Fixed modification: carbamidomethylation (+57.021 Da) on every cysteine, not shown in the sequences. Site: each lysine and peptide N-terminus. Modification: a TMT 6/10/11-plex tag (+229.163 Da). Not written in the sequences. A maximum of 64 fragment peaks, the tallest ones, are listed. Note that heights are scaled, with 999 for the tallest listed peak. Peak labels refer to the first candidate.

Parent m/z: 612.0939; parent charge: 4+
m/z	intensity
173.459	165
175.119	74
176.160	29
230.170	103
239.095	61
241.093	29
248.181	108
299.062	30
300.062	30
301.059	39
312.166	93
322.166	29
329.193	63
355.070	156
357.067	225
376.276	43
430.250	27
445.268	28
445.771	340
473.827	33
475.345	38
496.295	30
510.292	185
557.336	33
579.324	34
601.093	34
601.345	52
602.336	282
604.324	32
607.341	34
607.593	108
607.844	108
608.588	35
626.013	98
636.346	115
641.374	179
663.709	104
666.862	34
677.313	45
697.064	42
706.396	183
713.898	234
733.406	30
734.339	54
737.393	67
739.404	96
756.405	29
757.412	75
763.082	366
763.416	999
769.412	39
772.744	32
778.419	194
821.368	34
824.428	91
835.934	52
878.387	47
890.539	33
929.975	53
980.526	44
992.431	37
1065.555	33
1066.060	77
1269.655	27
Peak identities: 175.119 y1 | 329.193 y3 | 641.374 y6 | 756.405 y7 | 557.336 y8²⁺ | 713.898 y11²⁺ | 778.419 y12²⁺ | 835.934 y13²⁺ | 929.975 y15²⁺ | 890.539 b4 | 445.771 b4²⁺ | 510.292 b5²⁺ | 602.336 b7²⁺ | 666.862 b8²⁺ | 626.013 b11³⁺ | 663.709 b12³⁺ | 706.396 b13³⁺ | 312.166 y3-NH3 | 769.412 y12-H2O²⁺ | 607.593 prec-H2O⁴⁺ | 607.844 prec-NH3⁴⁺ | 230.170 whole tag
Peptide matches:
1. KSTDEPSEKDALQPGR - 99%
Modified residues: only the fixed ones; Calculated mass: 2444.3480 Da; Mass error: -0.6 ppm; Explained intensity: 42%; Protein match: Fructose-1,6-bisphosphatase 1 (FBP1, P09467); Location: 143-158; Taxon: Homo sapiens; Order not fixed by the main ion series: S2-T3, P6-S7, P14-G15

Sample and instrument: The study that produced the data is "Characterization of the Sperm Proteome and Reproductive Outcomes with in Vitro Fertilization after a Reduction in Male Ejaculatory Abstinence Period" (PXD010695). Biological source: Homo sapiens. Experimental condition: material: sperm from semen; clinical group: normal. Enzymatic digestion was performed using trypsin. Setup: Orbitrap Fusion, HCD.